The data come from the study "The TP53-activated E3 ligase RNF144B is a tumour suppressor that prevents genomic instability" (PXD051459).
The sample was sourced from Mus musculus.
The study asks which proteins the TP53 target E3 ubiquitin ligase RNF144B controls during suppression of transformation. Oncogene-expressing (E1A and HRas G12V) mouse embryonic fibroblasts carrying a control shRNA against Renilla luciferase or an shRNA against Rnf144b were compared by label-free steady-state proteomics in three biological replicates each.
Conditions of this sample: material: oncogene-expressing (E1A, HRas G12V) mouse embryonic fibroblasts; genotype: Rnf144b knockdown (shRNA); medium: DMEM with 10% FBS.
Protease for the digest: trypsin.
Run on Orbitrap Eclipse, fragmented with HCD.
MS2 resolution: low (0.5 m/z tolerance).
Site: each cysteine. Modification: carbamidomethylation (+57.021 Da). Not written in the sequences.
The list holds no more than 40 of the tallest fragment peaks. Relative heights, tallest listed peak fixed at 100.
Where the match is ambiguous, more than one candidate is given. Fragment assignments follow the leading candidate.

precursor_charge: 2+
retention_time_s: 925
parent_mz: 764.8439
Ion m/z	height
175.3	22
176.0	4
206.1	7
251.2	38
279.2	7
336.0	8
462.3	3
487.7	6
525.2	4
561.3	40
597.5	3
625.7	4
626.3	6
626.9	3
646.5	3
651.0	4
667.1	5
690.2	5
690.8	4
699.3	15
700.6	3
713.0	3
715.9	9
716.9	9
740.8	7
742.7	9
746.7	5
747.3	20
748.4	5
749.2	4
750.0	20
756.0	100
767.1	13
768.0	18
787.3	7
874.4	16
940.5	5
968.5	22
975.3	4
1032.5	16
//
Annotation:
* 175.3 = y1
* 561.3 = y5
* 525.2 = y10²⁺
* 597.5 = y12²⁺
* 625.7 = y13²⁺
* 279.2 = b2
* 336.0 = b3
* 968.5 = b10
* 787.3 = y7-NH3
* 874.4 = y8-NH3
* 1032.5 = y10-NH3
* 462.3 = b5-H2O
* 251.2 = a2
* 940.5 = a10
* 699.3 = y14²⁺ or y6-H2O
* 756.0 = prec-H2O²⁺
Proposed peptides:
1. MFGGSGTSSRPSSN[+0.9840]R [probable]
Modified residues: deamidation on N14
Chemical formula: C60H97N21O24S
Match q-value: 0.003
From protein: Vimentin (Vim, P20152)
Position in protein: 14-28
Taxon: Mus musculus